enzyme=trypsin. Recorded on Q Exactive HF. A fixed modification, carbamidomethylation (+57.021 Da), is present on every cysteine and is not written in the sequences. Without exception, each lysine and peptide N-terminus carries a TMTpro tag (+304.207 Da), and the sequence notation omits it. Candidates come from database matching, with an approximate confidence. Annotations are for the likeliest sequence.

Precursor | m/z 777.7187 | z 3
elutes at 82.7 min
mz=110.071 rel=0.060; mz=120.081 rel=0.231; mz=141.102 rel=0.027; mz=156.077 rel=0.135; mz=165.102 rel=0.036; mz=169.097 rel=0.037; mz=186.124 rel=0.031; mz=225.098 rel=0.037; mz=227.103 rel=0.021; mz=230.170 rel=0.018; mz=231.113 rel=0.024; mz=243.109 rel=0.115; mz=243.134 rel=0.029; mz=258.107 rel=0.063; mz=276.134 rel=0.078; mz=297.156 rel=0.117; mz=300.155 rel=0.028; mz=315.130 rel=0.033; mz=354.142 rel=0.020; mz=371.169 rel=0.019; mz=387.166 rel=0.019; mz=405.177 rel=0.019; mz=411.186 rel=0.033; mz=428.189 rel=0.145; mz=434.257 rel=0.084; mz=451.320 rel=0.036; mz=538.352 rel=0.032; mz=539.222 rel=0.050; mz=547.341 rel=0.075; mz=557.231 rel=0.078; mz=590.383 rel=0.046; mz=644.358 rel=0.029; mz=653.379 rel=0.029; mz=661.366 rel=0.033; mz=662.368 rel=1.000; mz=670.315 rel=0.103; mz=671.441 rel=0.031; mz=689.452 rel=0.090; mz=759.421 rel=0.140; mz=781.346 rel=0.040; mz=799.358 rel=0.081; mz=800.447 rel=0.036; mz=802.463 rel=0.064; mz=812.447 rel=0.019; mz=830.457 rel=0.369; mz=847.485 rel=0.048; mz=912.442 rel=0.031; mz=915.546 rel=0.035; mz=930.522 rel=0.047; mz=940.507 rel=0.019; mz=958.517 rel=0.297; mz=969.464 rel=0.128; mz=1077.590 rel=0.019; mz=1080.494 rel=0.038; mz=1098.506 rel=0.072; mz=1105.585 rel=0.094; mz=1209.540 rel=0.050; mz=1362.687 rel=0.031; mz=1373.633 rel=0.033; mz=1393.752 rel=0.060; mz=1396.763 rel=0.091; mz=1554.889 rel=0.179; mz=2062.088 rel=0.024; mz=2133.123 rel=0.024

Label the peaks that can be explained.
y1: 156.077
y2: 243.109
y3: 371.169
y4: 428.189
y5: 557.231
y6: 670.315
y7: 799.358
y8: 912.442
y9: 969.464
y10: 1098.506
y12: 1373.633
b1: 434.257
b2: 547.341
b3: 662.368
b4: 759.421
b5: 830.457
b6: 958.517
b7: 1105.585
b9: 1362.687
y2-H2O: 225.098
y3-NH3: 354.142
y5-H2O: 539.222
y7-H2O: 781.346
y10-H2O: 1080.494
y11-NH3: 1209.540
b3-H2O: 644.358
b5-H2O: 812.447
b6-H2O: 940.507
a5: 802.463
a6: 930.522
a7: 1077.590
int PA-CO: 141.102
int PA: 169.097
int LE: 243.134
int QE: 258.107
int QF: 276.134
int PAQ: 297.156
int EGL: 300.155
int QEG: 315.130
int FQE-H2O: 387.166
int FQE: 405.177
immonium H: 110.071
immonium F: 120.081

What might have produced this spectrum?
ELDPAQFQEGLELEGQSH [confident]
Likely co-fragmented peptide: ALTVPELTQQM[+15.9949]FDSK [z=3] - y1 451.320, y2 538.352, b3 590.383, y3 653.379, b4 689.452, y4 800.447, b6 915.546